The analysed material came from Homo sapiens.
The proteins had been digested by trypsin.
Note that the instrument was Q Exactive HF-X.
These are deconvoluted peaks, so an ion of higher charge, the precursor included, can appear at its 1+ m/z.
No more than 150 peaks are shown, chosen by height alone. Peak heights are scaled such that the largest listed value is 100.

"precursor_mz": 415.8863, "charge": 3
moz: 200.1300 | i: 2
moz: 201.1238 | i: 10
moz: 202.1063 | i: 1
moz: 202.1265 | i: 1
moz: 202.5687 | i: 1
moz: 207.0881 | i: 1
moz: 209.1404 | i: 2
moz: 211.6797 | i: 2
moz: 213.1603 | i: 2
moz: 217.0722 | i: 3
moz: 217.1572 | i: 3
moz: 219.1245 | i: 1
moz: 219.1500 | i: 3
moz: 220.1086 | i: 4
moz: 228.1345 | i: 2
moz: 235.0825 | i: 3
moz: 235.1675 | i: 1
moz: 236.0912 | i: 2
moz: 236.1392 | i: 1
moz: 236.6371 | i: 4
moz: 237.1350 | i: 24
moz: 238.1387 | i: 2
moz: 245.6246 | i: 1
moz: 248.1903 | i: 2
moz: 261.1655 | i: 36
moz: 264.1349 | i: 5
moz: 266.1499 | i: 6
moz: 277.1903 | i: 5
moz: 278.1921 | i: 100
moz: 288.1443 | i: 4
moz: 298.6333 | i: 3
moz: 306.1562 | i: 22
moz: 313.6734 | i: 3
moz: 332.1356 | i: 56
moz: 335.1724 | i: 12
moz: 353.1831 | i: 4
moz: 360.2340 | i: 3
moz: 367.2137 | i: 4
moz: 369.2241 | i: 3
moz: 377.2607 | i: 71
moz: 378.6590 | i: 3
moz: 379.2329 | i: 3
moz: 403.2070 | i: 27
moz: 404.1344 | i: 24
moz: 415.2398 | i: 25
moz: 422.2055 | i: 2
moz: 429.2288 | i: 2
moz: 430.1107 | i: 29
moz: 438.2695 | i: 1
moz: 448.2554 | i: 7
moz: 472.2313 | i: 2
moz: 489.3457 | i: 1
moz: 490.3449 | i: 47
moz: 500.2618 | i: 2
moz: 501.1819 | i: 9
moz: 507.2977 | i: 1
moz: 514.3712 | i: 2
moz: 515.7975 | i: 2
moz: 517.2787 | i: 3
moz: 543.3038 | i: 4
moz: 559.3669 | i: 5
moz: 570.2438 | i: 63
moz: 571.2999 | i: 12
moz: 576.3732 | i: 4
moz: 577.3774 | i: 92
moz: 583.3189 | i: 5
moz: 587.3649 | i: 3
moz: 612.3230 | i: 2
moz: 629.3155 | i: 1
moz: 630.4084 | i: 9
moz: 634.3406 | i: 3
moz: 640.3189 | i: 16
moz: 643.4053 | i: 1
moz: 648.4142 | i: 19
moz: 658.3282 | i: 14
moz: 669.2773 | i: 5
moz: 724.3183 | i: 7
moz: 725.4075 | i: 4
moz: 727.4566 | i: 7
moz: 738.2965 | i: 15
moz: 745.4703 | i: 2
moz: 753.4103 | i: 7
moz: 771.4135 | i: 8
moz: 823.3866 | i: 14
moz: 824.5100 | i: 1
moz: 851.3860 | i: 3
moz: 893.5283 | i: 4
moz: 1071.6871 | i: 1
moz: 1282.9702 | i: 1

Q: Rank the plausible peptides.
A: VHS[+79.9663]PPASLVPR[+6.0201]
Estimated confidence: 99%

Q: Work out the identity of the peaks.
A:
- 201.1238: SL internal
- 202.1063: b4-H3PO4(2+)
- 202.1265: SL internal isotope
- 202.5687: b3(2+)
- 209.1404: a2
- 213.1603: LV internal
- 219.1245: b2-H2O
- 237.1350: b2
- 238.1387: b2 isotope
- 261.1655: y2-NH3
- 266.1499: PPA internal
- 278.1921: y2
- 306.1562: b3-H3PO4
- 353.1831: PPAS internal
- 360.2340: y3-NH3
- 377.2607: y3
- 378.6590: b7(2+)
- 403.2070: b4-H3PO4
- 404.1344: b3
- 490.3449: y4
- 500.2618: b5-H3PO4
- 501.1819: b4
- 559.3669: y5-H2O
- 571.2999: b6-H3PO4
- 577.3774: y5
- 630.4084: y6-H2O
- 648.4142: y6
- 658.3282: b7-H3PO4
- 669.2773: b6
- 727.4566: y7-H2O
- 738.2965: b7-H2O
- 745.4703: y7
- 771.4135: b8-H3PO4
- 824.5100: y8-H2O
- 851.3860: b8-H2O

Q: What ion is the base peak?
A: Peak at m/z 278.1921, assigned y2: the last 2 residues (PR), charge 1+.

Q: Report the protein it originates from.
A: Mini-chromosome maintenance complex-binding protein (MCMBP, Q9BTE3), residues 296 to 306.

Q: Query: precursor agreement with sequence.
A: Since the calculated m/z is 415.8864, the error works out to -0.3 ppm.

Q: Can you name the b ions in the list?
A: b2, b3, b4, b6 and b7.